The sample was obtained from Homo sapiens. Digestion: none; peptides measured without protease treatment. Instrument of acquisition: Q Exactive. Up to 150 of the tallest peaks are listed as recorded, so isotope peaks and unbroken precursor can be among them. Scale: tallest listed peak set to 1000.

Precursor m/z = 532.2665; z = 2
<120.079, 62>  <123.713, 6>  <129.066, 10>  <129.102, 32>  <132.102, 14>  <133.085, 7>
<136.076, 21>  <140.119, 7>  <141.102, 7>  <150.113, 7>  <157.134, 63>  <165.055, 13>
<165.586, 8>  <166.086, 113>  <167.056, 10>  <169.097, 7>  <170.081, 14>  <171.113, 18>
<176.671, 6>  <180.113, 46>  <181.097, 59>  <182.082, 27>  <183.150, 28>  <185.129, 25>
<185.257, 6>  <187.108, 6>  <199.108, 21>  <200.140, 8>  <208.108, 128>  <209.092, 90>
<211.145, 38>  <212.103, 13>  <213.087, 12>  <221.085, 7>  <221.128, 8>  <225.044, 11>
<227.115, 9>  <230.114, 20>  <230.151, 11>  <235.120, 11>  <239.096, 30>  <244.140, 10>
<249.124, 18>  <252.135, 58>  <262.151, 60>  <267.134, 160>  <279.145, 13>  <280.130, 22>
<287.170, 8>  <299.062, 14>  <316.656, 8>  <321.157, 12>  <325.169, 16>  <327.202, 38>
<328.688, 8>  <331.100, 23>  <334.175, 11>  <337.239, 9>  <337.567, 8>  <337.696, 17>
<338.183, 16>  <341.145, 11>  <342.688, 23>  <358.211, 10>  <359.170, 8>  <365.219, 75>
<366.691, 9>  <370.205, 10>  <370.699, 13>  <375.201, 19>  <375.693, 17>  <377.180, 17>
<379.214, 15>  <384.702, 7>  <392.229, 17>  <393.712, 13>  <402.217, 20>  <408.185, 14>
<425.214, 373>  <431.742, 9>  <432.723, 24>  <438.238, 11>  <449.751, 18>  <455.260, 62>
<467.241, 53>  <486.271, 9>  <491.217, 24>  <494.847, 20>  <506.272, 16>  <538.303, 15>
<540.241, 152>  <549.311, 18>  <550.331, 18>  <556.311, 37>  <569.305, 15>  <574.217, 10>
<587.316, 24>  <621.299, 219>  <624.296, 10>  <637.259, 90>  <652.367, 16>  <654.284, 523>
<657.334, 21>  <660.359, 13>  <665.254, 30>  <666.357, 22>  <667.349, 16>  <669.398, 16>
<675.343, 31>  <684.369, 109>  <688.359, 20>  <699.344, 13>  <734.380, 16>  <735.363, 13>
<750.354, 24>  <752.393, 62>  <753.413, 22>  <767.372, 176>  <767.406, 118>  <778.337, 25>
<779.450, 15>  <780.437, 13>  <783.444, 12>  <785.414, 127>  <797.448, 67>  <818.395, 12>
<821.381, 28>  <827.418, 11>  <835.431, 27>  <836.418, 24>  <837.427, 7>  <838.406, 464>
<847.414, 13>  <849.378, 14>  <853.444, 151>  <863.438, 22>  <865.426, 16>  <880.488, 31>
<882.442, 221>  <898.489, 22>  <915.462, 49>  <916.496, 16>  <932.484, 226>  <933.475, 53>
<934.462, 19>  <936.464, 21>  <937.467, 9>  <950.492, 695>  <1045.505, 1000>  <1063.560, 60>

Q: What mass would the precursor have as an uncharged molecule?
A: 1062.518 Da, which is the difference m/z − 1.00728 multiplied by 2.

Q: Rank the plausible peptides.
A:
#1 QPALNDSRY | 0.99

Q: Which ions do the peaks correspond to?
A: 182.082 y1 | 338.183 y2 | 425.214 y3 | 540.241 y4 | 654.284 y5 | 767.372 y6 | 838.406 y7 | 882.442 b8 | 321.157 y2-NH3 | 408.185 y3-NH3 | 637.259 y5-NH3 | 821.381 y7-NH3 | 208.108 b2-H2O | 209.092 b2-NH3 | 279.145 b3-H2O | 280.130 b3-NH3 | 392.229 b4-H2O | 506.272 b5-H2O | 621.299 b6-H2O | 432.723 b8-H2O^2 | 359.170 int. DSR | 136.076 imm(Y)